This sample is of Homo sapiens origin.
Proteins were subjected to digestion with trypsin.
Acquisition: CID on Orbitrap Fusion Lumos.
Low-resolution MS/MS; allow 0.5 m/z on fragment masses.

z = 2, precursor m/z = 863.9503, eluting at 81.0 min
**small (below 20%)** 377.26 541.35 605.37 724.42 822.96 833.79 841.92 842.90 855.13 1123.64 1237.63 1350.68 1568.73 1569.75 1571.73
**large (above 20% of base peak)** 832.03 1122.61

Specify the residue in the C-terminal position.
Lysine, symbol K.

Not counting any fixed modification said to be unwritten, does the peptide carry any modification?
Modified: yes (a TMT 6/10/11-plex tag on the N-terminus, oxidation on M1, carbamidomethylation on C9 and a TMT 6/10/11-plex tag on K11).

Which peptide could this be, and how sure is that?
[TMT6plex]-M[Oxidation]LDPGLMTC[Carbamidomethyl]SK[TMT6plex] 99%

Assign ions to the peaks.
377.26 is b1 | 605.37 is b3 | 724.42 is y4 | 855.13 is p-H2O++ | 1122.61 is y8 | 1123.64 is y8 isotope | 1237.63 is y9 | 1350.68 is y10